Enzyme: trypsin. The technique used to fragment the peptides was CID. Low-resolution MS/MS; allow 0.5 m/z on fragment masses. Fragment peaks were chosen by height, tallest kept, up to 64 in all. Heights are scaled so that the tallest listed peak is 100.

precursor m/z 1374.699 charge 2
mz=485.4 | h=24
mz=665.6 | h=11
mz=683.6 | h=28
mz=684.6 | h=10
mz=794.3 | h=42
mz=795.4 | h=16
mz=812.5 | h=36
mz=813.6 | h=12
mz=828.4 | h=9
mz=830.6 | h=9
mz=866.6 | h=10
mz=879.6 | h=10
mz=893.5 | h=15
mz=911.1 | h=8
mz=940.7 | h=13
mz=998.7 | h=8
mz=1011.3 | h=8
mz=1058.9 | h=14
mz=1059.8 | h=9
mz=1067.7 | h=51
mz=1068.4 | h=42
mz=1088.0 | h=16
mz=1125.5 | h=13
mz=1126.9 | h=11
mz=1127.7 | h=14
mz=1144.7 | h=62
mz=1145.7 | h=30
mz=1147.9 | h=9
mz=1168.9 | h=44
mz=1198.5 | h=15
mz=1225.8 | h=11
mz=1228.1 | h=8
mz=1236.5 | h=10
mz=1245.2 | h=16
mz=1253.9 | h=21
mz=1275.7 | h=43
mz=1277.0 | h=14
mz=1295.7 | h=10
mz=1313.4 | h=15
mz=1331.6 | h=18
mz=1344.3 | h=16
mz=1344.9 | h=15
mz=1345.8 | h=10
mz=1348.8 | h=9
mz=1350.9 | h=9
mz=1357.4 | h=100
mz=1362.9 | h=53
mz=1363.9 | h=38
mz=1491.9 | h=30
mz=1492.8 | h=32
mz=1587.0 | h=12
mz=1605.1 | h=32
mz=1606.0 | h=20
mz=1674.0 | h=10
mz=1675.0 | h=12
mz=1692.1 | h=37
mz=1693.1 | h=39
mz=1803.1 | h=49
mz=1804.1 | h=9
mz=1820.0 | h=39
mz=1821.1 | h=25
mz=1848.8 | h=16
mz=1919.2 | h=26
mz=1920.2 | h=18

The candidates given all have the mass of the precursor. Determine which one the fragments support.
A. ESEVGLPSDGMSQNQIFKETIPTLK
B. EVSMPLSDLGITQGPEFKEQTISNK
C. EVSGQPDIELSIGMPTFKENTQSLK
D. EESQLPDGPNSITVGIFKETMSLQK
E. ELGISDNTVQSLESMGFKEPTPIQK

The peptide is ELGISDNTVQSLESMGFKEPTPIQK (E). Ion matches (b and y): 4 for A, 1 for B, 2 for C, 3 for D and 18 for E.

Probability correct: 99%
Assignments: y10+ or b11+ (1144.7) | y12+ (1362.9) | y19++ (1067.7) | y21++ (1168.9) | y11+ (1275.7) | y16+ (1820.0) | y15+ iso1 (1693.1) | y12+ iso1 (1363.9) | y15+ (1692.1) | b8-H2O+ or y7+ (812.5) | y13+ iso1 (1492.8) | y14+ (1605.1) | y13+ (1491.9) | y6+ (683.6) | y17+ (1919.2) | y16+ iso1 (1821.1) | y4+ (485.4) | y23++ (1253.9) | y14+ iso1 (1606.0) | y17+ iso1 (1920.2) | b11-NH3+ or y10-NH3+ (1127.7) | y20++ (1125.5) | y8+ (940.7) | y15-NH3+ (1675.0) | y6-H2O+ (665.6) | y15-H2O+ (1674.0) | y6+ iso1 (684.6) | b8+ (830.6)